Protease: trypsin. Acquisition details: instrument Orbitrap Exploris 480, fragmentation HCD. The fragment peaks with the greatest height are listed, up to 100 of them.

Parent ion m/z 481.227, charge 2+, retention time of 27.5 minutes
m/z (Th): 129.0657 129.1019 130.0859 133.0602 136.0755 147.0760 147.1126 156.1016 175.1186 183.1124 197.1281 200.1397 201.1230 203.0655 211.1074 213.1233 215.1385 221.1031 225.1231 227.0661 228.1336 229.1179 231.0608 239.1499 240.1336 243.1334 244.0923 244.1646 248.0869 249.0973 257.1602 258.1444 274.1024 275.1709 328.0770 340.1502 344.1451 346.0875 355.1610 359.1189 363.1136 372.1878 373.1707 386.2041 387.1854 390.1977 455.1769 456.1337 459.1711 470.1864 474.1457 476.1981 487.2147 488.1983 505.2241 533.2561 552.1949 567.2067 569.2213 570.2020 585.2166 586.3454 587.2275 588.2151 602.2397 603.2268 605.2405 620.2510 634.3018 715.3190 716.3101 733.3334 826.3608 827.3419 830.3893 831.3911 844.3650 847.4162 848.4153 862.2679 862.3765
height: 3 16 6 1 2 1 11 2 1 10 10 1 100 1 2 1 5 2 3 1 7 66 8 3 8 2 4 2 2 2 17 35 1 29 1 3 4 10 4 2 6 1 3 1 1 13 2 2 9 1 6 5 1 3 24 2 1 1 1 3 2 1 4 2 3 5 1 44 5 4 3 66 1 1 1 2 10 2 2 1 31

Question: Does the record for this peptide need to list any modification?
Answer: No, none to report.

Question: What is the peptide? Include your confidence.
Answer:
* VEIDDDQK: 99%

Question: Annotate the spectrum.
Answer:
- 129.1019: y1-18
- 130.0859: y1-17
- 147.1126: y1
- 201.1230: a2
- 203.0655: int(DD-28)
- 211.1074: b2-18
- 215.1385: int(EI-28)
- 225.1231: int(EI-18)
- 229.1179: b2
- 231.0608: int(DD)
- 243.1334: int(EI)
- 244.0923: int(DQ)
- 257.1602: y2-18
- 258.1444: y2-17
- 275.1709: y2
- 344.1451: int(IDD)
- 346.0875: int(DDD)
- 359.1189: int(DDQ)
- 372.1878: y3-18
- 373.1707: y3-17
- 390.1977: y3
- 459.1711: int(IDDD)
- 474.1457: int(DDDQ)
- 487.2147: y4-18
- 488.1983: y4-17
- 505.2241: y4
- 602.2397: y5-18
- 603.2268: y5-17
- 620.2510: y5
- 715.3190: y6-18
- 716.3101: y6-17
- 733.3334: y6
- 844.3650: y7-18
- 862.3765: y7